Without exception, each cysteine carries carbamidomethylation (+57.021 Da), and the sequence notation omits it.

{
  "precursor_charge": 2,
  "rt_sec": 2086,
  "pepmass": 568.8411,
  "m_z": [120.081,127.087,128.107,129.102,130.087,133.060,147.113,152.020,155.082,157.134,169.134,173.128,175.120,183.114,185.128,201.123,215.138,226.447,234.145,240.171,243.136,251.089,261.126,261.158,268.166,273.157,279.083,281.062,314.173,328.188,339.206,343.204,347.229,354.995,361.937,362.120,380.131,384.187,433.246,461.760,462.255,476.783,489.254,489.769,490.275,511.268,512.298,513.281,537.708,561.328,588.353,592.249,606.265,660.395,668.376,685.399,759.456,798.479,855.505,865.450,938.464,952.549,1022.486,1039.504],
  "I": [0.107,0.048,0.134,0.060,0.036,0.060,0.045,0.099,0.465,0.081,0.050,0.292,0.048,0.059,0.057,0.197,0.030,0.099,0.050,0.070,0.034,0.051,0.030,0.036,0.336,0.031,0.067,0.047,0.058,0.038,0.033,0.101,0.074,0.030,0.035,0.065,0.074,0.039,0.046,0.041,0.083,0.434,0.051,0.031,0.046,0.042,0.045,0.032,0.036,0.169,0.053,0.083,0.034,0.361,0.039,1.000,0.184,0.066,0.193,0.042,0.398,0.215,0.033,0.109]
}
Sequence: IAPGLPSNVIR (confident)
Molecular formula: C51H89N15O14 | Share of listed intensity explained: 38% | Bonds covered: 7 of 10 | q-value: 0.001 | Precursor neutral mass: 1135.668 Da | Order not fixed by the main ion series: S7-I10
Fragment assignments:
| m/z | ion |
|---|---|
| 157.134 | a2 |
| 175.120 | y1 |
| 185.128 | b2 |
| 268.166 | int PGL |
| 339.206 | b4 |
| 343.204 | y6++ |
| 476.783 | y9++ |
| 512.298 | y10++ |
| 588.353 | y5 |
| 668.376 | y6-NH3 |
| 685.399 | y6 |
| 798.479 | y7 |
| 855.505 | y8 |
| 952.549 | y9 |

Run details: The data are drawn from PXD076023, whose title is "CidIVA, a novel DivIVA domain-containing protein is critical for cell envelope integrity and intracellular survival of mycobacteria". Experimental condition: organism: Mycobacterium smegmatis; material: cell lysate immunoprecipitate; treatment: anti-FLAG pull-down; time: 12 h growth. Cleavage enzyme: trypsin. Fragment spectra were generated by HCD and measured on orbitrap.